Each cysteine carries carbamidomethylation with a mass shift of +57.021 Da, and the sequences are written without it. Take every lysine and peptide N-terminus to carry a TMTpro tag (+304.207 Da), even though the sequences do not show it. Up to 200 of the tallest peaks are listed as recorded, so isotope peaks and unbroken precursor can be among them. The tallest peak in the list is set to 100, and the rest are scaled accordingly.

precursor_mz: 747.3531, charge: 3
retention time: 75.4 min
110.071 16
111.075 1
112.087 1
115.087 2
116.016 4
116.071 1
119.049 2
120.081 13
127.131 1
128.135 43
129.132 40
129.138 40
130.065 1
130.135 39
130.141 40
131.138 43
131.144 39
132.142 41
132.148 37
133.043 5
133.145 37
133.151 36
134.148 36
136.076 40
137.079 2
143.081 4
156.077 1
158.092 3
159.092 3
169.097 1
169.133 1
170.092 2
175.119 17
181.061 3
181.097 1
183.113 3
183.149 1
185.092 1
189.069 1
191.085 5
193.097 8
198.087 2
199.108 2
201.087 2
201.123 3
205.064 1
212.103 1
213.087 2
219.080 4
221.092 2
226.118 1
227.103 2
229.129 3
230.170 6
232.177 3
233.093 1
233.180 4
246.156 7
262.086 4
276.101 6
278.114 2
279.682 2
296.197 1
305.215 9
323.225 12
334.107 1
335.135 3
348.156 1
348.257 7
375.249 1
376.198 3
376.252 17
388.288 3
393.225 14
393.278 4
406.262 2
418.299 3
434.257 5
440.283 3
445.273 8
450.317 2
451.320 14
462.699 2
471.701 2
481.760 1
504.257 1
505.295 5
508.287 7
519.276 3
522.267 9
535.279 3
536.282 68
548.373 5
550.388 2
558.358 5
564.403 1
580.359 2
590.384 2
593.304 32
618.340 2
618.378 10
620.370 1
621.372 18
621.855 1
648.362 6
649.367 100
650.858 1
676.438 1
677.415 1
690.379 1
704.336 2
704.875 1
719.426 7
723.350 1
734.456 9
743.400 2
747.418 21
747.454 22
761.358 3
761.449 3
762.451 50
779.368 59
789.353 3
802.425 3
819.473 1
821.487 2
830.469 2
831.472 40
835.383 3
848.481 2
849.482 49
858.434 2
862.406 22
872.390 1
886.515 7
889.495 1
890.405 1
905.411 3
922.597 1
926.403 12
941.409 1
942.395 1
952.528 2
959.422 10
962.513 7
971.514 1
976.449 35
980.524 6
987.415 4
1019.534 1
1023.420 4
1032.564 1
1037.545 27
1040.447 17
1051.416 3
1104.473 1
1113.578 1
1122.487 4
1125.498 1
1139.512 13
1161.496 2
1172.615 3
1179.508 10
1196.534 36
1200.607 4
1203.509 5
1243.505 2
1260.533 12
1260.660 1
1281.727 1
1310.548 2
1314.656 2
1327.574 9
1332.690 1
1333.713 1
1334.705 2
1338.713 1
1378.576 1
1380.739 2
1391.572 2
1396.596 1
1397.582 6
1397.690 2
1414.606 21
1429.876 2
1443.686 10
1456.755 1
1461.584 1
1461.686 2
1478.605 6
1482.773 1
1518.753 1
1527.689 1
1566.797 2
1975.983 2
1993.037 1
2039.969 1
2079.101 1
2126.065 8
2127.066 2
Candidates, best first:
* ACLISMGYNM[+15.9949]GEAEFAR | 0.99
Chemical formula: C89[13C]7H151N23[15N]2O30S3
Theoretical neutral mass: 2239.0396 Da
Precursor error: -1.0 ppm
Explained intensity: 79%
Bonds covered: 15 of 16
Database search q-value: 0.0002
Organism: Rattus norvegicus
Residues whose order the peaks leave open: G11-E12
Identified fragments:
ion	m/z
y1 +R	175.119
y2 +A	246.156
y3 +F	393.225
y4 +E	522.267
y5 +A	593.304
y7 +GE	779.368
y8 +M[+15.9949]	926.403
y9 +N	1040.447
y10 +Y	1203.509
y11 +G	1260.533
y12 +M	1391.572
y13 +S	1478.605
b1 +A	376.252
b2 +C	536.282
b3 +L	649.367
b4 +I	762.451
b5 +S	849.482
b6 +M	980.524
b7 +G	1037.545
b8 +Y	1200.607
b9 +N	1314.656
b10 +M[+15.9949]	1461.686
y1-NH3	158.092
y2-NH3	229.129
y3-NH3	376.198
y4-H2O	504.257
y6-H2O	704.336
y7-H2O	761.358
y8-CH4SO	862.406
y9-CH4SO	976.449
y9-NH3	1023.420
y10-CH4SO	1139.512
y11-CH4SO	1196.534
y11-NH3	1243.505
y12-CH4SO	1327.574
y13-CH4SO	1414.606
y13-NH3	1461.584
y14-CH4SO	1527.689
b5-H2O	831.472
b6-H2O	962.513
b7-H2O	1019.534
b10-CH4SO	1397.690
b10-H2O	1443.686
a1	348.257
a2	508.287
a3	621.372
a4	734.456
a5	821.487
a6	952.528
a8	1172.615
IS-H2O internal	183.113
MG internal	189.069
SM-CO internal	191.085
GY-CO internal	193.097
EA internal	201.087
IS internal	201.123
M[+15.9949]G internal	205.064
SM internal	219.080
GY internal	221.092
NM[+15.9949] internal	262.086
SMG internal	276.101
YN internal	278.114
M[+15.9949]GE internal	334.107
GYN internal	335.135
AEF internal	348.156
immonium R-NH3	112.087
immonium F	120.081
immonium C(cam)	133.043
immonium Y	136.076
whole tag	305.215
reporter	127.131
reporter	128.135
reporter	129.132
reporter	129.138
reporter	130.135
reporter	130.141
reporter	131.138
reporter	131.144
reporter	132.142
reporter	132.148
reporter	133.145
reporter	133.151
reporter	134.148
immonium Y isotope	137.079

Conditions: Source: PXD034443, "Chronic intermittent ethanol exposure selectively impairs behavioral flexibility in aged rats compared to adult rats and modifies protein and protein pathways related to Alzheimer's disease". The sample comes from Rattus norvegicus. Sample details: material: hippocampus; time: aged (70 weeks old at start); tmt mix: ethanol gavage and water gavage rats; fraction: 6. The digest was prepared with trypsin. Analysis was carried out on Q Exactive HF.